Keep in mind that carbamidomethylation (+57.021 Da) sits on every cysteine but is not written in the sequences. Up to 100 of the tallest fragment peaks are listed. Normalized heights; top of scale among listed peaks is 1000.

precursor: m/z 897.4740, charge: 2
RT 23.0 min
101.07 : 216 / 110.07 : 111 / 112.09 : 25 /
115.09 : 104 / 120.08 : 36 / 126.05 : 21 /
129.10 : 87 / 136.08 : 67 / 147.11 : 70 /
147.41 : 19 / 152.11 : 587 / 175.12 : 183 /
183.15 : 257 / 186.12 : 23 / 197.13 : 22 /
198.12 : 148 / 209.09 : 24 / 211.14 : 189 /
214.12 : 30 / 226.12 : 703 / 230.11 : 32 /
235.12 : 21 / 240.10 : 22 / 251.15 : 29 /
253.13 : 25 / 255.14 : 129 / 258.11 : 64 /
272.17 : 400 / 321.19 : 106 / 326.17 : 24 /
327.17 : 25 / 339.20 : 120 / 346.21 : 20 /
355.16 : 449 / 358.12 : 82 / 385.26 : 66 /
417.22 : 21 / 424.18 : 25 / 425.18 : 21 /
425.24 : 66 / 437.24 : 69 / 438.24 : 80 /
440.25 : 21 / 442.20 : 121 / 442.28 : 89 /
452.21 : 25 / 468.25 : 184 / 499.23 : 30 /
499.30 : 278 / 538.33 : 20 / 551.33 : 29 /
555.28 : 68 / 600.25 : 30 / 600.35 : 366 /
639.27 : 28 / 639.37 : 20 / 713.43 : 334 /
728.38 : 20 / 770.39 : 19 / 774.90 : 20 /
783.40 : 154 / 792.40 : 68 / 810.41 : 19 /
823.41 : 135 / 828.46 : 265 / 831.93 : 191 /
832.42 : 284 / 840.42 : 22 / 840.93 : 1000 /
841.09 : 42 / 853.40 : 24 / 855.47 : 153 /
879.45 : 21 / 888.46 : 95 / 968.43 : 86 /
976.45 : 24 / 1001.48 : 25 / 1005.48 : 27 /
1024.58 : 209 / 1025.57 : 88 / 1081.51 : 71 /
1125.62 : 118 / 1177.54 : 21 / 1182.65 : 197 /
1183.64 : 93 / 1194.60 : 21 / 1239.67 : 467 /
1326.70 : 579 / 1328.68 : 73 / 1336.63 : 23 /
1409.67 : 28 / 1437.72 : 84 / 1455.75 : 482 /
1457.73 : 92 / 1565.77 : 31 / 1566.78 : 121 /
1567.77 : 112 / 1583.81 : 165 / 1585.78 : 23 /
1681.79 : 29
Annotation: 101.07 = imm(Q), 112.09 = imm(R-NH3), 175.12 = y1, 183.15 = a2, 198.12 = int. PQ-CO, 211.14 = b2, 226.12 = int. PQ, 230.11 = int. QE-CO, 240.10 = int. QE-H2O, 255.14 = y2-NH3, 258.11 = int. QE, 272.17 = y2, 321.19 = b3-H2O, 339.20 = b3, 355.16 = int. PQE, 385.26 = y3, 425.24 = int. K(cr)DI, 440.25 = a4, 442.20 = int. PQES, 442.28 = y4, 468.25 = b4, 499.30 = y5, 555.28 = b5, 600.35 = y6, 713.43 = y7, 728.38 = y14++, 783.40 = y15-H2O++, 792.40 = y15++, 810.41 = b16++, 828.46 = y8, 831.93 = y16-H2O++, 832.42 = y16-NH3++, 840.93 = y16++, 888.46 = precursor-H2O++, 1024.58 = y9, 1081.51 = b10, 1125.62 = y10, 1182.65 = y11, 1194.60 = b11, 1239.67 = y12, 1326.70 = y13, 1437.72 = y14-H2O, 1455.75 = y14, 1566.78 = y15-NH3, 1583.81 = y15
Likeliest peptide: IPQESGGTK(cr)DITGGLPR
Chance of being right: 0.99
Modifications: crotonylation on K9
Chemical formula: C77H128N22O27
Calculated mass: 1792.9319 Da
Error: +0.8 ppm
Observed mass: 1792.933 Da
Residues whose order the peaks leave open: none

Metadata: This sample is of Escherichia coli origin. Whole-cell protein digested with trypsin; crotonyl-lysine peptides enriched with anti-crotonyl resin; nanoLC on a 15 cm C18 column with a 40 min gradient; NSI Q Exactive Plus MS/MS. Recorded for this sample: material: whole-cell protein; genotype: wild type; extract: crotonyl-lysine peptide enrichment. The peptides come from proteins digested with trypsin. Fragmentation used: HCD.